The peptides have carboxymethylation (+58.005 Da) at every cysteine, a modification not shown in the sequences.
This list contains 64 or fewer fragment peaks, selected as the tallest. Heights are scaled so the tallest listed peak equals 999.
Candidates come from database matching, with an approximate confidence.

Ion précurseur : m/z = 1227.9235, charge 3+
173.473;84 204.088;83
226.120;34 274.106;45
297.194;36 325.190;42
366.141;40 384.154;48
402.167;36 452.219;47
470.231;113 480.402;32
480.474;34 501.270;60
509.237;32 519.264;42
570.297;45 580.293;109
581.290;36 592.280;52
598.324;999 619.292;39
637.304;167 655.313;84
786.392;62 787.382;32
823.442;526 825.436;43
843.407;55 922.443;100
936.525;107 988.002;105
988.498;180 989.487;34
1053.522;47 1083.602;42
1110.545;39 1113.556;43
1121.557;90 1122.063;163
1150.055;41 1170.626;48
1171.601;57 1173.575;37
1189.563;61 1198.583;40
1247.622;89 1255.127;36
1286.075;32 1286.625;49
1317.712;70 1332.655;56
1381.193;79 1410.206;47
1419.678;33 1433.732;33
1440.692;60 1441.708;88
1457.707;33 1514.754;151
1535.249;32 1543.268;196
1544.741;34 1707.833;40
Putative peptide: TGDAGPVGP(+15.99)PGPPGP(+15.99)PGPP(+15.99)GPPSGGFDFSFLPQPPQEK
Probability: 10%
Alternatives: TGDAGPVGP(+15.99)PGPP(+15.99)GPPGP(+15.99)PGPPSGGFDFSFLPQPPQEK - 10%; TGDAGPVGPP(+15.99)GPPGP(+15.99)PGP(+15.99)PGPPSGGFDFSFLPQPPQEK - 5%; anything else - 75%
Ion assignments (first sequence): [(501.270, "y4"), (598.324, "y5"), (823.442, "y7"), (936.525, "y8"), (1083.602, "y9"), (1170.626, "y10"), (1317.712, "y11"), (988.002, "y18^2"), (1121.557, "y21^2"), (1150.055, "y22^2"), (1198.583, "y23^2"), (1255.127, "y24^2"), (1457.707, "y29^2"), (274.106, "b3"), (402.167, "b5"), (655.313, "b8"), (922.443, "b11"), (1173.575, "b14"), (1286.625, "b15"), (1440.692, "b17"), (1707.833, "b20"), (581.290, "y5-NH3"), (1189.563, "y23-H2O^2"), (384.154, "b5-H2O"), (637.304, "b8-H2O"), (226.120, "int(PQ)"), (325.190, "int(AGPV)"), (452.219, "int(PPQE)"), (509.237, "int(P(+15.99)GPPSG)"), (519.264, "int(P(+15.99)PGPPG)"), (988.498, "y18^2 M+1"), (1122.063, "y21^2 M+1")]

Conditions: Sample: Sus scrofa. Experimental condition: material: vocal fold; treatment: decellularized. Enzymatic digestion was performed using trypsin. Instrument for these spectra: Orbitrap Fusion.